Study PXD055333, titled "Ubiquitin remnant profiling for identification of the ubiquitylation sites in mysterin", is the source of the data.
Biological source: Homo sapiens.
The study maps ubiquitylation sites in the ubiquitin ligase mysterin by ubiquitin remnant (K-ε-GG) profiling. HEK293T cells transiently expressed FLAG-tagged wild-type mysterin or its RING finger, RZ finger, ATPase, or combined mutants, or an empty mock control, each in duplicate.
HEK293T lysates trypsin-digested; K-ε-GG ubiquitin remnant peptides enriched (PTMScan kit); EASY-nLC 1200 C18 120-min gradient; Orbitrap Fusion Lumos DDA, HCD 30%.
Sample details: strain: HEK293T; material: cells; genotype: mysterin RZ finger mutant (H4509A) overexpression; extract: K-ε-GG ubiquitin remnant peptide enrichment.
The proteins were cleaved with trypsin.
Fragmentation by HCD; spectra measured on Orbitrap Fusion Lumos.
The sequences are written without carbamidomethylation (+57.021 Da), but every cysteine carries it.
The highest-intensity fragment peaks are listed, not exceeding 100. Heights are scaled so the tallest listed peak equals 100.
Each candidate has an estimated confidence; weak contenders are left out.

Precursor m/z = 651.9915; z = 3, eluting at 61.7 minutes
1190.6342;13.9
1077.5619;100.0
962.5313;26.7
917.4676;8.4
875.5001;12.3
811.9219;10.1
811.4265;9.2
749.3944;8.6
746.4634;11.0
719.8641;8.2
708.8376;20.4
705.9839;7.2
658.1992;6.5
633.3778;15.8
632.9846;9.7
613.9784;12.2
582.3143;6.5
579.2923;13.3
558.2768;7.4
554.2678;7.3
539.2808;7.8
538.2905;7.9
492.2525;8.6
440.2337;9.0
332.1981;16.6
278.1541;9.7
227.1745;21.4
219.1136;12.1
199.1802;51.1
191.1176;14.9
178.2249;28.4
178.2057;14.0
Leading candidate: [-17.0265]-QLAK[+114.0429]CVSSPHFQVAER
Confidence in the match: probable
Mods: cyclisation to pyroglutamate on the N-terminus and a diglycine remnant of ubiquitin on K4; Elemental formula: C84H132N26O26S; Precursor error: -0.0 ppm; Cleavages seen: 4 of 15; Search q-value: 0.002; Neutral mass: 1952.953 Da; Stretches of unproven order: Q1-K4, C5-V6, P9-H10, F11-R16
Matched peaks: 749.3944 (y6); 492.2525 (y8++); 579.2923 (y10++); 708.8376 (y12++); 538.2905 (b4); 278.1541 (b3-H2O)